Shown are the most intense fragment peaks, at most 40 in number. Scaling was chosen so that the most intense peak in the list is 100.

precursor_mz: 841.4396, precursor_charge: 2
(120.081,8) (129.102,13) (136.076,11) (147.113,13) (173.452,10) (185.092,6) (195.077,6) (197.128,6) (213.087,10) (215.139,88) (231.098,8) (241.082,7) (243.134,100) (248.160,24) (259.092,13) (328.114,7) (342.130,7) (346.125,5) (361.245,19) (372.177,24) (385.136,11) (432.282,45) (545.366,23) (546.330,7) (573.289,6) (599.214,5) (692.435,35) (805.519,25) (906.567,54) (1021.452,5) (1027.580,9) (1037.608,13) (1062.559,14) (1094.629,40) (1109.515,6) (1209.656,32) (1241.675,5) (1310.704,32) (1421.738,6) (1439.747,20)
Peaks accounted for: 120.08 immonium F, 129.10 y_1-H2O, 147.11 y_1, 213.09 int. ET-H2O, 215.14 a_2, 231.10 int. ET, 241.08 int. EE-H2O, 243.13 b_2, 248.16 y_2, 259.09 int. EE, 328.11 int. ETD-H2O, 346.13 int. ETD, 361.25 y_3, 372.18 b_3, 432.28 y_4, 545.37 y_5, 692.44 y_6, 805.52 y_7, 906.57 y_8, 1037.61 y_9, 1094.63 y_10, 1209.66 y_11, 1310.70 y_12, 1421.74 y_13-H2O, 1439.75 y_13
Ranking:
- LEETDGMTLFIALTK (confidence 99%)
Mods: none | Molecular formula: C75H124N16O25S | Calculated monoisotopic mass: 1680.8644 Da | Precursor mass error: +0.1 ppm | Intensity explained: 85% | Backbone bonds with an ion: 13 of 14 | Order not shown by the fragments: L1-E2

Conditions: Organisms in this study: Sulfurospirillum multivorans and Sulfurospirillum cavolei NBRC 109482. Recorded for this sample: material: cells; extract: crude extract, short SDS gel cleanup. Protease: trypsin. Peptides were fragmented with HCD and the spectra were recorded on Orbitrap Fusion.